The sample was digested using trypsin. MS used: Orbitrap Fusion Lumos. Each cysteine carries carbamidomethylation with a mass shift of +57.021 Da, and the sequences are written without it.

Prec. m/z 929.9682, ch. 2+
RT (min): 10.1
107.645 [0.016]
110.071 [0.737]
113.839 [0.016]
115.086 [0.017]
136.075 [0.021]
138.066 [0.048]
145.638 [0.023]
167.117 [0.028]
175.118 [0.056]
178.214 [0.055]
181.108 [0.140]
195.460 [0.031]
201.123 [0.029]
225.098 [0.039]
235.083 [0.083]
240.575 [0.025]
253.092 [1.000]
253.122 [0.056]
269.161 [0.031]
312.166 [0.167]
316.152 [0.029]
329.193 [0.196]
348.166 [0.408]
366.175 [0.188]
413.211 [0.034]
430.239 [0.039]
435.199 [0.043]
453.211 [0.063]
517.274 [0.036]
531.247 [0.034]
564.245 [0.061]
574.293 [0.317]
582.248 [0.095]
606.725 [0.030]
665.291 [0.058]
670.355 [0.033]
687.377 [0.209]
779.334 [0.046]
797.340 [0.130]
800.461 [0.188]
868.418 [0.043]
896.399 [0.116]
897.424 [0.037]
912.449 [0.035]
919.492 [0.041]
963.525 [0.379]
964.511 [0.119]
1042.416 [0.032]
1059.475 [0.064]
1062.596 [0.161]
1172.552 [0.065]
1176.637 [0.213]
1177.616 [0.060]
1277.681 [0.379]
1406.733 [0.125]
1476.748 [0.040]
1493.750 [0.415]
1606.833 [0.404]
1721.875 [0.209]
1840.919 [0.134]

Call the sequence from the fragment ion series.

The precursor at m/z 929.9682, charge 2+, has a neutral mass of 1857.922 Da.

Stepping through the y ions from the C-terminus, beginning from water plus a proton (19.018):
y1 175.118: +156.100 = R
y3 329.193: +154.075 = possibly G + P
y4 430.239: +101.046 = T
y5 517.274: +87.035 = S
y6 574.293: +57.019 = G
y7 687.377: +113.084 = L/I
y8 800.461: +113.084 = L/I
y9 963.525: +163.064 = Y
y10 1062.596: +99.071 = V
y11 1176.637: +114.041 = N
y12 1277.681: +101.044 = T
y13 1406.733: +129.052 = E
y14 1493.750: +87.017 = S
y15 1606.833: +113.083 = L/I
y16 1721.875: +115.042 = D
Last y ion to whole peptide (MH+): 137.05 = H

b series, N-terminal end first, starting from the mass of a proton (1.007):
b2 253.092: +252.085 = possibly D + H
b3 366.175: +113.083 = L/I
b4 453.211: +87.036 = S
b5 582.248: +129.037 = E
b7 797.340: +215.092 = possibly N + T, or Q + S
b8 896.399: +99.059 = V
b9 1059.475: +163.076 = Y
b10 1172.552: +113.077 = L/I

These steps get as far as HDLSETNVYLLGST<154.075>R, leaving the gaps open. Each L may be isoleucine.

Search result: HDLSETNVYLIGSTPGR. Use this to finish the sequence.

- PG: calculated 154.074, observed 154.075
Peptide mass: 1857.922 Da (calculated).

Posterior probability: 99%
Explained peaks: 175.118 [y1 +R]; 329.193 [y3 +PG]; 430.239 [y4 +T]; 517.274 [y5 +S]; 574.293 [y6 +G]; 687.377 [y7 +I]; 800.461 [y8 +L]; 963.525 [y9 +Y]; 1062.596 [y10 +V]; 1176.637 [y11 +N]; 1277.681 [y12 +T]; 1406.733 [y13 +E]; 1493.750 [y14 +S]; 1606.833 [y15 +L]; 1721.875 [y16 +D]; 253.092 [b2 +HD]; 366.175 [b3 +L]; 453.211 [b4 +S]; 582.248 [b5 +E]; 797.340 [b7 +TN]; 896.399 [b8 +V]; 1059.475 [b9 +Y]; 1172.552 [b10 +L]; 312.166 [y3-NH3]; 413.211 [y4-NH3]; 670.355 [y7-NH3]; 1476.748 [y14-NH3]; 235.083 [b2-H2O]; 348.166 [b3-H2O]; 435.199 [b4-H2O]; 564.245 [b5-H2O]; 665.291 [b6-H2O]; 779.334 [b7-H2O]; 225.098 [a2]; 868.418 [a8]; 201.123 [internal LS]; 316.152 [internal DLS]; 110.071 [H immonium]; 136.075 [Y immonium]